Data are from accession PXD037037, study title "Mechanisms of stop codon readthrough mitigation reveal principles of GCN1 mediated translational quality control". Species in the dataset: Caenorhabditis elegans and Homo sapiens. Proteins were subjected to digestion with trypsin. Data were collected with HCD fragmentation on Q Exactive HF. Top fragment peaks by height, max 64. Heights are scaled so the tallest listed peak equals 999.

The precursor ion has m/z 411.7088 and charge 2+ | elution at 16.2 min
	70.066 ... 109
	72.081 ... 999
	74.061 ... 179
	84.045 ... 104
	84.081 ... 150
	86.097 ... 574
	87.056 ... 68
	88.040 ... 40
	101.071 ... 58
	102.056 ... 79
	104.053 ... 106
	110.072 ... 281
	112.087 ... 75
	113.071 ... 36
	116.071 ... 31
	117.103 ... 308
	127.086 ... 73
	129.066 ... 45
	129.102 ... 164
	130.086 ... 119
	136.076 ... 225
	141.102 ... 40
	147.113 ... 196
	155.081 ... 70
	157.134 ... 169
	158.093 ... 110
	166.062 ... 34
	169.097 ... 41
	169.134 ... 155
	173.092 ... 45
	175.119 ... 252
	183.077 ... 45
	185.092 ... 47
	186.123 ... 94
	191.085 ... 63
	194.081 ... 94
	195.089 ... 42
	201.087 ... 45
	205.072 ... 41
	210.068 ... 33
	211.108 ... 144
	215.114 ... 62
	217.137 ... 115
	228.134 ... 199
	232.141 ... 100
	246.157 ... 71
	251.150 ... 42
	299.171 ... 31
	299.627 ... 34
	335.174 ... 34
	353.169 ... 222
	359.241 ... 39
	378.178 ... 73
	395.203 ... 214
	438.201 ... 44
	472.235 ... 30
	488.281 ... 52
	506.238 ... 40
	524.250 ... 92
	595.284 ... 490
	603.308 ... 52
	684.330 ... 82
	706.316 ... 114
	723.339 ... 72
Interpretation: VQAEYGR
Confidence in the match: 0.99
Competing matches: none close
Chemical formula: C35H55N11O12
Bond coverage: 6 of 6
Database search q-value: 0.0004
Observed mass: 821.403 Da
Assignments: immonium V (72.081); y5 (595.284); y1 (175.119); immonium Y (136.076); y6-H2O++ (353.169); y3 (395.203); b2 (228.134); b2-NH3 (211.108); y6-NH3 (706.316); y1-NH3 (158.093); immonium E-H2O (84.045); y2 (232.141); y4 (524.250); immonium E (102.056); immonium R-NH3 (112.087); y3-NH3 (378.178); y6 (723.339); y2-NH3 (215.114); immonium Q (101.071); int AE-H2O (183.077); int AE (201.087); int AE-CO (173.092); y4-H2O (506.238); b3 (299.171)